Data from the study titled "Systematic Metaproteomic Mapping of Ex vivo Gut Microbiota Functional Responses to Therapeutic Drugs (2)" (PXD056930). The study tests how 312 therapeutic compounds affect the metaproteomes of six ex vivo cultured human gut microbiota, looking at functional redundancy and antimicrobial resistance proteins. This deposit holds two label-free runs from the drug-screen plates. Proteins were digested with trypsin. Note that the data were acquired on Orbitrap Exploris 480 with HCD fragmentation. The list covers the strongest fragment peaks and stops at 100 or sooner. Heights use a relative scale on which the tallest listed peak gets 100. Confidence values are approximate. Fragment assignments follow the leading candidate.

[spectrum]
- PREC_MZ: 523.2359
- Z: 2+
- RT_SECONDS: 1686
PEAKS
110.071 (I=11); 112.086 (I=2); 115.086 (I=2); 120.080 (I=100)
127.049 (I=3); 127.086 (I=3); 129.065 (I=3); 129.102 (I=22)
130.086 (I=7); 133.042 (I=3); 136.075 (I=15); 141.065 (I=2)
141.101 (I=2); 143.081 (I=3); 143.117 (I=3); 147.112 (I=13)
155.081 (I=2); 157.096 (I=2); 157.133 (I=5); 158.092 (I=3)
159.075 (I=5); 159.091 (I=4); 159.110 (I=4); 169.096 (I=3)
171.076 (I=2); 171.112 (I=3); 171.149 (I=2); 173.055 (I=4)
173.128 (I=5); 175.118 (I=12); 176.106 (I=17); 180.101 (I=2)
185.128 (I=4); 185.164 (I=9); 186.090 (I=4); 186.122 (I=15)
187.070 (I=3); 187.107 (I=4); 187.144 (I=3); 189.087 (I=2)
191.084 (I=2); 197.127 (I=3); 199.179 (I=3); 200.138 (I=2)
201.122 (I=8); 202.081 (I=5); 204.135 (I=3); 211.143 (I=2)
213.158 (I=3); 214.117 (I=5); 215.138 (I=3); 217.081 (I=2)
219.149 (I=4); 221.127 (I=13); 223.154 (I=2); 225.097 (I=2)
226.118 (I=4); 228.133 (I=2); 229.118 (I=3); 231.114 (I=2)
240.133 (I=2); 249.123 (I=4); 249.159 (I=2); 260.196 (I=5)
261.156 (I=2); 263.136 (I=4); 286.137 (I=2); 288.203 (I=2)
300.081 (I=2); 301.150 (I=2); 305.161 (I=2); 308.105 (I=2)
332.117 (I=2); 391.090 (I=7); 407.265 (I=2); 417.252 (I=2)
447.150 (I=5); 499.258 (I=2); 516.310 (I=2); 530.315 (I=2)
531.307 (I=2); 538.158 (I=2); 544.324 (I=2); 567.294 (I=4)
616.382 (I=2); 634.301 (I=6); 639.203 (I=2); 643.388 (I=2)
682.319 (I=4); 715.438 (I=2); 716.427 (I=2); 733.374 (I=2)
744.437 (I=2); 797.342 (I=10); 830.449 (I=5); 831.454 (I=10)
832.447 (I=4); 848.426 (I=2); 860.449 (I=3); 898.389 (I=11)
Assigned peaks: 120.080 (Imm-F); 129.102 (y1-H2O); 130.086 (y1-NH3); 133.042 (Imm-C(cam)); 147.112 (y1); 221.127 (a2); 231.114 (b2-H2O); 249.123 (b2); 260.196 (y2); 391.090 (int. DDC(cam)); 407.265 (y3); 538.158 (int. DDC(cam)F); 567.294 (y4); 639.203 (b5); 682.319 (y5); 797.342 (y6); 898.389 (y7)
Peptide call: FTDDC(cam)FIK
Assignment confidence: very strong, 99%
Next best: none close
PTMs: carbamidomethylation on C5
Precursor mass error: -1.3 ppm
Cleavages seen: 7 of 7
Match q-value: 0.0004
Precursor neutral mass: 1044.457 Da